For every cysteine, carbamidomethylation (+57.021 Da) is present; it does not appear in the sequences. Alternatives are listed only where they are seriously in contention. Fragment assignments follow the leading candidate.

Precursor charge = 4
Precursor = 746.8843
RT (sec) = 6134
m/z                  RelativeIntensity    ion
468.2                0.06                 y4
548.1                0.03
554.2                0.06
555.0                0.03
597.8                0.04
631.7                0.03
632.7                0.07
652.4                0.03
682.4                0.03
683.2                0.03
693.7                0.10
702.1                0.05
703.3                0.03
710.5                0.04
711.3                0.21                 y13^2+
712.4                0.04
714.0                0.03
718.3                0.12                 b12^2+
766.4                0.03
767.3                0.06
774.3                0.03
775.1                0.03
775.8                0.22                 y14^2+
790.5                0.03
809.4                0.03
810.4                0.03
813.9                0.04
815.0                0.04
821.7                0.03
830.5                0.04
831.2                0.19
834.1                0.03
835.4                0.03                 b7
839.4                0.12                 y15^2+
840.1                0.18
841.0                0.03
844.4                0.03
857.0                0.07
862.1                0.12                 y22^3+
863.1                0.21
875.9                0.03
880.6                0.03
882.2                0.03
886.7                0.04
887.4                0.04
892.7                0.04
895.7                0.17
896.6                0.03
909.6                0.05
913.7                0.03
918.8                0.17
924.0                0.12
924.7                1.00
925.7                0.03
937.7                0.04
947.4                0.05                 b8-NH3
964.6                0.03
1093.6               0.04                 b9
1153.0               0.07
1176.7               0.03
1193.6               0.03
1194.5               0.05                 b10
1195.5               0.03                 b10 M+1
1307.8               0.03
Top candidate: DVSVFRMEETLQEGVKNIARVDGTYK
Assignment confidence: very high
Chemical formula: C129H210N36O43S; Matched intensity: 22%; Cleavages seen: 8 of 25; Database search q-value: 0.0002; Protein: Probable succinate dehydrogenase [ubiquinone] flavoprotein subunit, mitochondrial (sdh1, Q9UTJ7); Position in protein: 516-541; Taxon: Schizosaccharomyces pombe; Neutral mass: 2983.508 Da; Order taken from the database: D1-V4, F5-M7, G14-D22, G23-K26

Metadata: Species: Schizosaccharomyces pombe OY26. Sample details: strain: oy26; material: whole cell lysate; extract: in-gel digest with AspN. The peptides result from digestion with Asp-N. Measured on LTQ Orbitrap Elite (CID). The fragment scans are low resolution (about ±0.5 m/z).